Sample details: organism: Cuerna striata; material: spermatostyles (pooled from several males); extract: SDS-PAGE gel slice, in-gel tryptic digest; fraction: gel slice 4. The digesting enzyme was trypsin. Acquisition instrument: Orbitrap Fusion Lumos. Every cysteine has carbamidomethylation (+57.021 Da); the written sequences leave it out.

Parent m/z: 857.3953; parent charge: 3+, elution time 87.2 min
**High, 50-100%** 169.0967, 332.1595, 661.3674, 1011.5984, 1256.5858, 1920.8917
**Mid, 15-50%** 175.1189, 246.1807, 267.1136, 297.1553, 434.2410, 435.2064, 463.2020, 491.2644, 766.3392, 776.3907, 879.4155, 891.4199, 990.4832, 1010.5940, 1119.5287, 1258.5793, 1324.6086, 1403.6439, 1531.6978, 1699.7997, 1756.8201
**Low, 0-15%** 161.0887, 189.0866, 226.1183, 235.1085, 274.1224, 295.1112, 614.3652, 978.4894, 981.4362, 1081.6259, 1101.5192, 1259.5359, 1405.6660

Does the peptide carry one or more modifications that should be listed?
No modification to report.

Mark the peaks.
y2	246.1807
y4	434.2410
y5	491.2644
y7	661.3674
y8	776.3907
y9	891.4199
y10	990.4832
y11	1119.5287
y12	1256.5858
y13	1403.6439
y14	1531.6978
y16	1699.7997
y17	1756.8201
b2	189.0866
y11-H2O	1101.5192
a2	161.0887
internal-PA	169.0967
internal-GPA	226.1183
internal-AY	235.1085
internal-YM-CO	267.1136
internal-YM	295.1112
internal-PAQ	297.1553
internal-PAY	332.1595

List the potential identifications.
STPAYMYGPAQFHEVDDGIGGMVK
Chance of being right: 0.99

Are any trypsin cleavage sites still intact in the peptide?
Zero.

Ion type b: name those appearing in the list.
b2.

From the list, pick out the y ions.
y2, y4, y5, y7, y8, y9, y10, y11, y12, y13, y14, y16 and y17.

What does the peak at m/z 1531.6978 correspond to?
At m/z 1531.6978: y14, corresponding to the last 14 residues (QFHEVDDGIGGMVK), charge 1+.